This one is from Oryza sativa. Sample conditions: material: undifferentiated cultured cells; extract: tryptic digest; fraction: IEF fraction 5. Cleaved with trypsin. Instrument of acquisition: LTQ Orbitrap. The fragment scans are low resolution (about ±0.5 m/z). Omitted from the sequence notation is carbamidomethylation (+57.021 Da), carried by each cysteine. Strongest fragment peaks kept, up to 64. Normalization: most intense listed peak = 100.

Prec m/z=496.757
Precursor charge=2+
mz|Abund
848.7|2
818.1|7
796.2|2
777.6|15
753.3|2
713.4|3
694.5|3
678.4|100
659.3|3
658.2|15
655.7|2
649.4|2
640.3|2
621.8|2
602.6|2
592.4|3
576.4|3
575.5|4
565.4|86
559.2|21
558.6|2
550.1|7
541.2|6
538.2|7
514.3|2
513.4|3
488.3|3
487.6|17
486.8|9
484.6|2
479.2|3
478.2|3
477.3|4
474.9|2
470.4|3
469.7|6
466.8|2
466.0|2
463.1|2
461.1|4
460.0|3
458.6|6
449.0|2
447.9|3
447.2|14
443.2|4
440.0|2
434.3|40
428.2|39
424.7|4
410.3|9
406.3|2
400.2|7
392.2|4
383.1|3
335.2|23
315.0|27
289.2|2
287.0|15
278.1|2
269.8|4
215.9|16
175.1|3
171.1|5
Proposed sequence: SGAVLMVCR
Est. probability: 99%
Modifications: only the fixed ones
Molecular formula: C40H73N13O12S2
Monoisotopic mass: 991.4943 Da
Matched intensity: 69%
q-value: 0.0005
Protein's organism: Oryza sativa
Residues the ladder does not order: S1-A3
Annotated peaks: y1 175.1, b3 215.9, b4 315.0, y2 335.2, b5-H2O 410.3, b5 428.2, y3 434.3, prec-H2O++ 487.6, b6-H2O 541.2, b6 559.2, y4 565.4, b7-H2O 640.3, b7 658.2, b7 isotope 659.3, y5 678.4, y6 777.6